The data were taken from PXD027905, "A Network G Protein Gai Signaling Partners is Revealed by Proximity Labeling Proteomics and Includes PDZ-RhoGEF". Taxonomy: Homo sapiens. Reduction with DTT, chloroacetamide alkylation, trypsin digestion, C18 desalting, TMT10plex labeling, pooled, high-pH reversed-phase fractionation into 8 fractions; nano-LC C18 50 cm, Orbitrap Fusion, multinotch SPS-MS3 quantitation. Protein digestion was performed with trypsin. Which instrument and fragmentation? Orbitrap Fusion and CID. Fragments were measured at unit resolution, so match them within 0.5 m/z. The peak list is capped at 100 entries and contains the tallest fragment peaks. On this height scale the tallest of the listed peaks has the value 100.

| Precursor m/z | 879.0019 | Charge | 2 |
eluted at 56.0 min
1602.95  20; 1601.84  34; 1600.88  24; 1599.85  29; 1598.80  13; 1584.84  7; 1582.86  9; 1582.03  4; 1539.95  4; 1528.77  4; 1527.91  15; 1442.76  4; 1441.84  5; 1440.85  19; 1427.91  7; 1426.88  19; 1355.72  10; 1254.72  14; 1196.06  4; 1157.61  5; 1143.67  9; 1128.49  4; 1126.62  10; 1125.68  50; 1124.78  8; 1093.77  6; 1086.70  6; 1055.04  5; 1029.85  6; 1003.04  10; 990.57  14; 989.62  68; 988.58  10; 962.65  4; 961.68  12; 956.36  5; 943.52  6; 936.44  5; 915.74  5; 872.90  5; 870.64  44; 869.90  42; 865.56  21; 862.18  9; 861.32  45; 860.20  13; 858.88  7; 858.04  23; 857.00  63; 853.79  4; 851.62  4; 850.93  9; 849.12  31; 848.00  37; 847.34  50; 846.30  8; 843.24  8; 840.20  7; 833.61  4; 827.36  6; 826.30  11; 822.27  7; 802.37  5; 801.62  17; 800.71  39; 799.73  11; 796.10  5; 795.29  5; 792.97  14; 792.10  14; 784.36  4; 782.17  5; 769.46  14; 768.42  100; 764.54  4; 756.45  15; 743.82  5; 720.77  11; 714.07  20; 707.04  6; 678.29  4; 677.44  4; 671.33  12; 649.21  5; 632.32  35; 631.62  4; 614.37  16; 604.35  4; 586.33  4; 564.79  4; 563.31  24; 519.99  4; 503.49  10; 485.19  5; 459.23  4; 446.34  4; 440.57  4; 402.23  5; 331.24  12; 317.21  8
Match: [TMT6plex]-TATEK[TMT6plex]PGPAEAAR (prob. 99%)
Modifications: a TMT 6/10/11-plex tag on the N-terminus and a TMT 6/10/11-plex tag on K5 | Formula: C70[13C]8H131N19[15N]2O24 | Matched intensity: 41% | Bond coverage: 11 of 12 | Precursor neutral mass: 1755.989 Da
Peak identities:
y3 317.21
b1 331.24
b2 402.23
y4 446.34
b3 503.49
y9++ or b7-H2O++ 563.31
a4 604.35
y6 or b4-H2O 614.37
b4 632.32
y7 671.33
y12++ 714.07
b11++ 756.45
y8 768.42
y8 iso1 769.46
b12++ 792.10
precursor-H2O++ 869.90
a5 961.68
b5 989.62
b5 iso1 990.57
b6 1086.70
y9 1125.68
b7 1143.67
y10 1254.72
y11 1355.72
y12 1426.88
y12 iso1 1427.91
b10 1440.85
b10 iso1 1441.84
b12 1582.86